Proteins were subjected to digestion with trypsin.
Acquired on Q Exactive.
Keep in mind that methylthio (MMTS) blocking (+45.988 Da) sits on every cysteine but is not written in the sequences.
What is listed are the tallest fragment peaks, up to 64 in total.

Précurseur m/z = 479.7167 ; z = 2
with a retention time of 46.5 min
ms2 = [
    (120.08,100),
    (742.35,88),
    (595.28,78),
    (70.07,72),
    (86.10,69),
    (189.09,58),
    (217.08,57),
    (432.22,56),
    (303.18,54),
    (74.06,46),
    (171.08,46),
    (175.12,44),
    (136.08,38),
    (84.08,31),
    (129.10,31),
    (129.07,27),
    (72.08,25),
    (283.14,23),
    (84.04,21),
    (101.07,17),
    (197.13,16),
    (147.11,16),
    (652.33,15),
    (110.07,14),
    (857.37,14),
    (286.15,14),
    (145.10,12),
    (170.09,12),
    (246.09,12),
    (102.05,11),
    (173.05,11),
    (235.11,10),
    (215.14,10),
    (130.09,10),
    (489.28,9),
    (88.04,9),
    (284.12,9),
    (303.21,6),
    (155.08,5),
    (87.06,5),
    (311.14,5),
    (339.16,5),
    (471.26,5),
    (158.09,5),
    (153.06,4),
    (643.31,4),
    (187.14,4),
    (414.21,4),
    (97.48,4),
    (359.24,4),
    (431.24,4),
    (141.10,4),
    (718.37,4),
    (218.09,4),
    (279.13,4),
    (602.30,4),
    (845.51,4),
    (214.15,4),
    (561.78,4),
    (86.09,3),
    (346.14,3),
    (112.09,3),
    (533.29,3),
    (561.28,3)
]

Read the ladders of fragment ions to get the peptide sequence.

Neutral precursor mass: 957.419 Da, from m/z 479.7167 at charge 2+.

y ions in order from the C-terminus, measured from water plus a proton (19.018):
y1 175.12: +156.10 = R
y2 303.18: +128.06 = Q
y3 432.22: +129.04 = E
y4 595.28: +163.06 = Y
y5 742.35: +147.07 = F
y6 857.37: +115.02 = D
From the final y ion to the full peptide (MH+): 101.06 = T

The peptide assignment is TDFYEQR, for which the calculated mass is 957.419 Da.

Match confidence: 0.99
Annotated peaks: 74.06 = a1, 84.04 = imm E-H2O, 88.04 = imm D, 101.07 = imm Q, 102.05 = imm E, 112.09 = imm R-NH3, 120.08 = imm F, 136.08 = imm Y, 158.09 = y1-NH3, 175.12 = y1, 189.09 = a2, 217.08 = b2, 283.14 = int FY-CO, 286.15 = y2-NH3, 303.18 = y2, 311.14 = int FY, 346.14 = b3-H2O, 414.21 = y3-H2O, 432.22 = y3, 595.28 = y4, 742.35 = y5, 857.37 = y6